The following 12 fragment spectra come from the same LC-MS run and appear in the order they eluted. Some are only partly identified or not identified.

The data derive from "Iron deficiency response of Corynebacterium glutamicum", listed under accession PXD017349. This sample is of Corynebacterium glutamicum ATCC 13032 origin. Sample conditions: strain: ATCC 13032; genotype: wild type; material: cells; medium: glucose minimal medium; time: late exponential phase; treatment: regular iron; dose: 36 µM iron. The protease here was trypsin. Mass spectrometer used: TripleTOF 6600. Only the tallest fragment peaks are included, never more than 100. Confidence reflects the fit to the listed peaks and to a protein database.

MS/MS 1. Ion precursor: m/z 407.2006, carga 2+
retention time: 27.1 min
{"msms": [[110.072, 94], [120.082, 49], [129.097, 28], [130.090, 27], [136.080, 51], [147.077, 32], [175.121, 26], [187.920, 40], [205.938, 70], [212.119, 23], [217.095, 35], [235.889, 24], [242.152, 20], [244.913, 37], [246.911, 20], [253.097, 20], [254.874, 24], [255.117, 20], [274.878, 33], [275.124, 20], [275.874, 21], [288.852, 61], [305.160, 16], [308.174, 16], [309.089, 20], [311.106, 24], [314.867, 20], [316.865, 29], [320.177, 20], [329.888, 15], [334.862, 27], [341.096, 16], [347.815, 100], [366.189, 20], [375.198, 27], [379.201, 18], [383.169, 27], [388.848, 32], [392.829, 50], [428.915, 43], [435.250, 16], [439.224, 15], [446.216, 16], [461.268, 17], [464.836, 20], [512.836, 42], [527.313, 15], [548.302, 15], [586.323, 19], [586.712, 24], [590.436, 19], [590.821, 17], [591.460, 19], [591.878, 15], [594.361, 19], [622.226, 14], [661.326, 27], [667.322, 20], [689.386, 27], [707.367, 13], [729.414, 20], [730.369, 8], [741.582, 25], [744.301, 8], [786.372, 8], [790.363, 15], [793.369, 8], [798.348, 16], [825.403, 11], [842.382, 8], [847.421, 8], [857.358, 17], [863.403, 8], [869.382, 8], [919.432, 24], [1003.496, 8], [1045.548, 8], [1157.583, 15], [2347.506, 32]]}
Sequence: none found

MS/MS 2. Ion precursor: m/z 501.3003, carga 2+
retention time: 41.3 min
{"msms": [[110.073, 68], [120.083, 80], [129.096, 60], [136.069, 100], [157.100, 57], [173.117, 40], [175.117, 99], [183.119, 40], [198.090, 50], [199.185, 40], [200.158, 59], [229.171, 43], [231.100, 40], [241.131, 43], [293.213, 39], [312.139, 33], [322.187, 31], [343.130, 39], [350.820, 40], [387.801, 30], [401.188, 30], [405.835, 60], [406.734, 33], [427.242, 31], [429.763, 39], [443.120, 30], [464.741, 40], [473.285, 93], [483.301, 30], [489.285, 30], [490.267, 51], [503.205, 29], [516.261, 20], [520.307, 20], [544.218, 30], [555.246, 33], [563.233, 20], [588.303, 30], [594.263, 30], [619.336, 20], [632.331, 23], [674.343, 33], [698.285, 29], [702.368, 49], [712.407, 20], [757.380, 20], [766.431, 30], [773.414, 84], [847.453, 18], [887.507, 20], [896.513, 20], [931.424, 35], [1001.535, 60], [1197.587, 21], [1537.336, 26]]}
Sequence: no reliable match

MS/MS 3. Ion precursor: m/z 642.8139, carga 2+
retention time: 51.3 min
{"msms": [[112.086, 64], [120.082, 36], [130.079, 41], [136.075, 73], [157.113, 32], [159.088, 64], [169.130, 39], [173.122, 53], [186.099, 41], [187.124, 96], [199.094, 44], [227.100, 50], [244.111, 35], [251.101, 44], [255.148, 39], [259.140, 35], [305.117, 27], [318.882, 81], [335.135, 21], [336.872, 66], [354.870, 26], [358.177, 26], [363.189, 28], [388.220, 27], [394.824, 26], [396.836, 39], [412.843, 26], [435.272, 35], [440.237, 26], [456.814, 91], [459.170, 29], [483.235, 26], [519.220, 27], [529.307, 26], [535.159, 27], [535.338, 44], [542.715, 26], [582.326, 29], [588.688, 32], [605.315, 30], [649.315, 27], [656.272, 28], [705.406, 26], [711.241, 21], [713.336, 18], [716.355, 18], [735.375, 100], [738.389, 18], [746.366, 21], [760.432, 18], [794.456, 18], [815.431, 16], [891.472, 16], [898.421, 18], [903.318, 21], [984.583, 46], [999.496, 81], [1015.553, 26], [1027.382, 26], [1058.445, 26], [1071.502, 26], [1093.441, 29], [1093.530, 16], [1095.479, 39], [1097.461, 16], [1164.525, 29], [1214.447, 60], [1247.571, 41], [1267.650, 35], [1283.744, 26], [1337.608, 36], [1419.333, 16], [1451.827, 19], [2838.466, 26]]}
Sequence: GEVTYGNEFLR [55%]
Fragment matches: 112.086 imm. R-NH3, 120.082 imm. F, 136.075 imm. Y, 435.272 y3, 735.375 y6, 999.496 y8

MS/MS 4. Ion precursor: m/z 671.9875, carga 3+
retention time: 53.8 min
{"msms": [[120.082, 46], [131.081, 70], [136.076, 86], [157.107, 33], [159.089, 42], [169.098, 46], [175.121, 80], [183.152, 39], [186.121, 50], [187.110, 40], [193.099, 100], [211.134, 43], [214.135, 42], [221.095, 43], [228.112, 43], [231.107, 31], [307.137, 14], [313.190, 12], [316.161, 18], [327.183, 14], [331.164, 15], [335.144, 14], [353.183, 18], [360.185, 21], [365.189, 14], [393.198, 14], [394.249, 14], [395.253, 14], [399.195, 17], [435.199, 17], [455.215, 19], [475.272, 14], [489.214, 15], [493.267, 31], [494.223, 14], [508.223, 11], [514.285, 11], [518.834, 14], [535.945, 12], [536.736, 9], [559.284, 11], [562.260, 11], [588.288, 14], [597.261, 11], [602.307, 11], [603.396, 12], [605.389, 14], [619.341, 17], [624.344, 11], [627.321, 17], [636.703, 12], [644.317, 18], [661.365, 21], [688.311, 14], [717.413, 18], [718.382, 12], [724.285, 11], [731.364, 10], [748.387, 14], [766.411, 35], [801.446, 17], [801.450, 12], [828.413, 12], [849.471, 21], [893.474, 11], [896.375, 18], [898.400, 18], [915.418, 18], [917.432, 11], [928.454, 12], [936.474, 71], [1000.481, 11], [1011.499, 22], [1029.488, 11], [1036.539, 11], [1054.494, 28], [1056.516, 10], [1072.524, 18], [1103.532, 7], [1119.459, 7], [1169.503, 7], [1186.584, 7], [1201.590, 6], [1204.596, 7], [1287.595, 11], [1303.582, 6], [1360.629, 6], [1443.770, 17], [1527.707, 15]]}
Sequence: no confident match

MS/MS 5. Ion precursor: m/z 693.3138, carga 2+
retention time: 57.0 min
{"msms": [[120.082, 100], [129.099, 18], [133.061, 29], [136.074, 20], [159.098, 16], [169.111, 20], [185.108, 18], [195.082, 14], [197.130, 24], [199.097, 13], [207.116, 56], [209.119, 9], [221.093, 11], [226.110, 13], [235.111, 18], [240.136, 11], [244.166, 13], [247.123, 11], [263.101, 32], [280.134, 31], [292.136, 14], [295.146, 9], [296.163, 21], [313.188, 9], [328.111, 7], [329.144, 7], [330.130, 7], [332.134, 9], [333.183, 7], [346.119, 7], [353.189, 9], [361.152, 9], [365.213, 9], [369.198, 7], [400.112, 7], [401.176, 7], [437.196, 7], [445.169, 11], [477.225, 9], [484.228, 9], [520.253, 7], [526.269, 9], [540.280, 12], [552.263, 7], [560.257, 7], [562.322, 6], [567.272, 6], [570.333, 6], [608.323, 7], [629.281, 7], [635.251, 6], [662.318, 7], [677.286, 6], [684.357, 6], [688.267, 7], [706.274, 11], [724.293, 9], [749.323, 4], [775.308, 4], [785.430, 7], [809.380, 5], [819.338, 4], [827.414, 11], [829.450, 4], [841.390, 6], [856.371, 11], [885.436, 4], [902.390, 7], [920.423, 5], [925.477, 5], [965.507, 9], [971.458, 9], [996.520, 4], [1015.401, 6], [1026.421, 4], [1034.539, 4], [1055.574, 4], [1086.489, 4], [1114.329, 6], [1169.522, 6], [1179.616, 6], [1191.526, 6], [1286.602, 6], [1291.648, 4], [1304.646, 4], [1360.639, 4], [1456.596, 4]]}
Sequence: YGASEDTPVVSFN [70%]
Fragment matches: 120.082 imm. F, 133.061 y1, 136.074 imm. Y, 221.093 b2, 263.101 y2-NH3, 280.134 y2, 361.152 b4-H2O, 706.274 b7-H2O, 724.293 b7, 902.390 b9-H2O

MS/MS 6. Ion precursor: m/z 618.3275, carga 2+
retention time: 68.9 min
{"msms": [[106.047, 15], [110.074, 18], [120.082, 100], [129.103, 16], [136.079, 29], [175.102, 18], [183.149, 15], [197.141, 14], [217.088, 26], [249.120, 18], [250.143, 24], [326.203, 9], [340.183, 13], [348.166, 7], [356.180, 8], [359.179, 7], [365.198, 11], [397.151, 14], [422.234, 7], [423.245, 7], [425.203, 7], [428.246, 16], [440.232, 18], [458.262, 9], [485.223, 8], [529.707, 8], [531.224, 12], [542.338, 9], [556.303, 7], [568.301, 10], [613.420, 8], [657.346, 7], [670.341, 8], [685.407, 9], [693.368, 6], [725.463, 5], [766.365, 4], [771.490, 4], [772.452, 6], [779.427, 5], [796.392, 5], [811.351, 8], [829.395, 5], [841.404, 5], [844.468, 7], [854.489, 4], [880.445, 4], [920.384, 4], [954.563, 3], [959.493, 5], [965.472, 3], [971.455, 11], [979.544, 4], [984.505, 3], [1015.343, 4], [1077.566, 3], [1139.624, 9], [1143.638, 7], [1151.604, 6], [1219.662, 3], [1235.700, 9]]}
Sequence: AVKEILAEFES [30%]
Fragment matches: 120.082 imm. F, 428.246 b4, 725.463 b7, 854.489 b8

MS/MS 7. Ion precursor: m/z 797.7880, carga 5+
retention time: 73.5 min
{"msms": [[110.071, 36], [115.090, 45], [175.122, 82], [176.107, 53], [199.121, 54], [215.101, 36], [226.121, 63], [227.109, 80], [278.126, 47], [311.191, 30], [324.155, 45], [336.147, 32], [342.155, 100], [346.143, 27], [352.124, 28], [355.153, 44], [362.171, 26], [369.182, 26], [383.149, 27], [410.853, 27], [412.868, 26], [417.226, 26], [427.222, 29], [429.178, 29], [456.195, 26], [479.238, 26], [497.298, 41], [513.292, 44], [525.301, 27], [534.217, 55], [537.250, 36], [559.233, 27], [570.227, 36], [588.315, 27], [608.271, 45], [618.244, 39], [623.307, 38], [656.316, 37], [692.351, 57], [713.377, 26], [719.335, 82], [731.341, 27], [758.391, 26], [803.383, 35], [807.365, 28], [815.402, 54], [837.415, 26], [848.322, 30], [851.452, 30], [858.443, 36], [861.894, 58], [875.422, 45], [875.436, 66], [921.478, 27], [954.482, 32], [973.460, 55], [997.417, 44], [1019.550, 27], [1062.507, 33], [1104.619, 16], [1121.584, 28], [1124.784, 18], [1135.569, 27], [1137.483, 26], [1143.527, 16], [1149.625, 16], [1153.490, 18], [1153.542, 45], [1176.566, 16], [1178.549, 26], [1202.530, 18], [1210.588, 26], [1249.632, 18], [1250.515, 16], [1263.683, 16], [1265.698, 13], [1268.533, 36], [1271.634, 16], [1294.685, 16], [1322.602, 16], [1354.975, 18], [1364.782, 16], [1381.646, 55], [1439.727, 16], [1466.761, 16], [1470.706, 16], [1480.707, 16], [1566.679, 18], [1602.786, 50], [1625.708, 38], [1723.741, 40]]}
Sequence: FTPQELKELDHSPTINVVVDPEDIDYDGASEEARR [60%]
Fragment matches: 110.071 imm. H, 175.122 y1, 513.292 y4-H2O, 803.383 b14-H2O^2, 861.894 y15^2, 875.436 y8, 973.460 y9-NH3, 1153.542 y10, 1268.533 y11, 1271.634 y23-H2O^2, 1381.646 y12, 1625.708 y14

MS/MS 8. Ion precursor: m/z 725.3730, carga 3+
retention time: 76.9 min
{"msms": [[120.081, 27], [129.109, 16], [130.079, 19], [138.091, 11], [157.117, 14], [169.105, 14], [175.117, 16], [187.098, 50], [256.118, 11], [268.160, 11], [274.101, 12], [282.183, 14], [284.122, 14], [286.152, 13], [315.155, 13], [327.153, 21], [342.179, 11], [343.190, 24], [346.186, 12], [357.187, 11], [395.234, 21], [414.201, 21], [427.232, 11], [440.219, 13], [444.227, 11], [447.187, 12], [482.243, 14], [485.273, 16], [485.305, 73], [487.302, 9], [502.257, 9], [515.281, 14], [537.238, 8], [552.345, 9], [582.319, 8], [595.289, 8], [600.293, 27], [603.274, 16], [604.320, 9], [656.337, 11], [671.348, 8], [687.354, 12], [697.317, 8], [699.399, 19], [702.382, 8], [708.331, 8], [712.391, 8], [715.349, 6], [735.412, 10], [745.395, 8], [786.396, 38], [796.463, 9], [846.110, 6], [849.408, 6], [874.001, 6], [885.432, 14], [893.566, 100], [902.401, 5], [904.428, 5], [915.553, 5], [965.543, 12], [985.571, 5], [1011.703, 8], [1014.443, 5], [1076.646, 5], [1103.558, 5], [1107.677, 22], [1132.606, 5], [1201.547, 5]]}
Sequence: VSDAVGADAVVFAGESVDPLGAK [55%]
Fragment matches: 120.081 imm. F, 138.091 y3^2, 284.122 b3-H2O, 485.305 y5, 582.319 y6-H2O, 600.293 b7, 697.317 b8-H2O, 699.399 y7, 885.432 b10

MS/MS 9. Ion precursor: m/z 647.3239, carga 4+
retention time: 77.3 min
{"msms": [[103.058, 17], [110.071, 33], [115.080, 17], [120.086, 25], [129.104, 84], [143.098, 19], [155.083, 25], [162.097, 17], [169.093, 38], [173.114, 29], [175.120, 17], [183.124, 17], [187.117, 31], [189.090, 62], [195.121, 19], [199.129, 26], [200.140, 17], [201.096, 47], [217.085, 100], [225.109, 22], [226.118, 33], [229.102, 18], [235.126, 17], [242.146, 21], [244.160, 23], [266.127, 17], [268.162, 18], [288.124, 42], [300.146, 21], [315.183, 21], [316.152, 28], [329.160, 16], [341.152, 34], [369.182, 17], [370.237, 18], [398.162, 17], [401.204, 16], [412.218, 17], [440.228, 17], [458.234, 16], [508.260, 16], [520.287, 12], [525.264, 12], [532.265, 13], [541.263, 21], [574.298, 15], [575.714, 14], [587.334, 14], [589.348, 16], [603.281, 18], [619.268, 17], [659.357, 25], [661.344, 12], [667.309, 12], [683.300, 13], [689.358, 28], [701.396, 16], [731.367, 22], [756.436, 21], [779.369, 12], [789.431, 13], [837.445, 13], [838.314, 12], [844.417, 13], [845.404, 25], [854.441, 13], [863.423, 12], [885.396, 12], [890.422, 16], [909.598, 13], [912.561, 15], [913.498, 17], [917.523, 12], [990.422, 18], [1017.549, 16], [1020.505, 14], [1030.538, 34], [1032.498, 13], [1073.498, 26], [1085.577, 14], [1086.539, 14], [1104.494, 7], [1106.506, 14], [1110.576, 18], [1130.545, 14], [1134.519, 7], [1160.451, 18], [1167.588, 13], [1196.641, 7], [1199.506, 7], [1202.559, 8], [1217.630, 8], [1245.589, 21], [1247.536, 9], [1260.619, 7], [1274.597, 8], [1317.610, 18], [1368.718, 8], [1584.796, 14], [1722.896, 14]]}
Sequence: SEAAEGPAAEVLKATAGMVNDRGWR [40%]
Fragment matches: 175.120 y1, 189.090 a2, 217.085 b2, 288.124 b3, 341.152 b4-H2O, 401.204 y3-NH3, 508.260 y8-H2O^2, 689.358 y5, 731.367 y13^2, 837.445 y15^2, 1073.498 y9-NH3, 1245.589 y11-NH3

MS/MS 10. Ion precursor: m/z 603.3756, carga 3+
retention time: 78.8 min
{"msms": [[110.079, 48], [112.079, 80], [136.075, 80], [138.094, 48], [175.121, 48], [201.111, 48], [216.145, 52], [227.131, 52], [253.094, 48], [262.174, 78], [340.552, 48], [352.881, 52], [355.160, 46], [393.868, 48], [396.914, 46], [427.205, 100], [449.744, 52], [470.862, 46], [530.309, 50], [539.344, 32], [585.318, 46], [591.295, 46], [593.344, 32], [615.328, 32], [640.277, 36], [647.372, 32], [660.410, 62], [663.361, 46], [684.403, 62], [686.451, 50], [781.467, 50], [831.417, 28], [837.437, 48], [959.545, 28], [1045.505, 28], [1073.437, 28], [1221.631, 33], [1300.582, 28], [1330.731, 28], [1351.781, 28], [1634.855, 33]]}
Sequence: unidentified

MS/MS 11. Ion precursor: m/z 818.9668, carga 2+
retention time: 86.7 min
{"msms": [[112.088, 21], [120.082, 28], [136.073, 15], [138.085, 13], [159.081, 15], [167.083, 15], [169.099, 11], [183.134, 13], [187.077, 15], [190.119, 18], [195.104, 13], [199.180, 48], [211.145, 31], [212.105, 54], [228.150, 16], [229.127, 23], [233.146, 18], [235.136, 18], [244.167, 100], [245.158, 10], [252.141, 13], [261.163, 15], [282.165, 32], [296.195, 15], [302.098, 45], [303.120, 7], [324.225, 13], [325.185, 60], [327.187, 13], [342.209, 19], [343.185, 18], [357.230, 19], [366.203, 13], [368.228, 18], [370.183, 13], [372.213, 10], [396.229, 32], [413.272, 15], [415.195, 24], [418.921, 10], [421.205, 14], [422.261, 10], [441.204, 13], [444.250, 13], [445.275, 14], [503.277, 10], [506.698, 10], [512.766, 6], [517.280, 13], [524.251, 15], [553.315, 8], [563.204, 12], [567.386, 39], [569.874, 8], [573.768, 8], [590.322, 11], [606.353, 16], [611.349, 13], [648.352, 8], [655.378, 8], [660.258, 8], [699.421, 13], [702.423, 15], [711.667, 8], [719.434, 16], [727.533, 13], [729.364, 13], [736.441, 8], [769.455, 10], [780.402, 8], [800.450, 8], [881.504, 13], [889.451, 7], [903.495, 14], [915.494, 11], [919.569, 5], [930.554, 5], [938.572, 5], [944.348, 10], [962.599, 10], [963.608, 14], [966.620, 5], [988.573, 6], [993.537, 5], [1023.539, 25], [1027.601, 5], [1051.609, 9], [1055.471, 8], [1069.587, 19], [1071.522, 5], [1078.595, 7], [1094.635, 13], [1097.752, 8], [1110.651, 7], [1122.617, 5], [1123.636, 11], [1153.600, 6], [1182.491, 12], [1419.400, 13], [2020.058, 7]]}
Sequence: no peptide assigned

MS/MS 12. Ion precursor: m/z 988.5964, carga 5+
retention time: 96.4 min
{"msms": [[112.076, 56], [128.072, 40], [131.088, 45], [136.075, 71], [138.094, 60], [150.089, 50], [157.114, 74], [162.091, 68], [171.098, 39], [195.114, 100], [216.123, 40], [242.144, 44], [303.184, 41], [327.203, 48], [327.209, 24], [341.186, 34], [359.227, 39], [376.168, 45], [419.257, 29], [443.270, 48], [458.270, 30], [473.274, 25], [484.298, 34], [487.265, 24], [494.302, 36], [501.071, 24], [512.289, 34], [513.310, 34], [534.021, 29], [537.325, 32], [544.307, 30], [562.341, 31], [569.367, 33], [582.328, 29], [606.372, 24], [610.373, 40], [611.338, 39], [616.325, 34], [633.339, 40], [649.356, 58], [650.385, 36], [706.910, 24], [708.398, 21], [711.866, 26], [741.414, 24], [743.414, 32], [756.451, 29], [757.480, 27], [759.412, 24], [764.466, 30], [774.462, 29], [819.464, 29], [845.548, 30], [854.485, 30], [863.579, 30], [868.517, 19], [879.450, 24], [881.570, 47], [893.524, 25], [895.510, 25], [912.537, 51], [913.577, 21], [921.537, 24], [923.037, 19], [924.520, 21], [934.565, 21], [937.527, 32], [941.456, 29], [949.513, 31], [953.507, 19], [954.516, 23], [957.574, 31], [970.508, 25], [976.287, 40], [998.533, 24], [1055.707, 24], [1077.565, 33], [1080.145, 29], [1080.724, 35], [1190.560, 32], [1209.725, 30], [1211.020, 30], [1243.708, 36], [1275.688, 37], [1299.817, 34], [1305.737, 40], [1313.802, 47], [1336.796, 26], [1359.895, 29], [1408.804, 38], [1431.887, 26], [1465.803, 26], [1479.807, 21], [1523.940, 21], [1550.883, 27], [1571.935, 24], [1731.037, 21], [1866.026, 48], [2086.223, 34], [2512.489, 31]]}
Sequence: no peptide assigned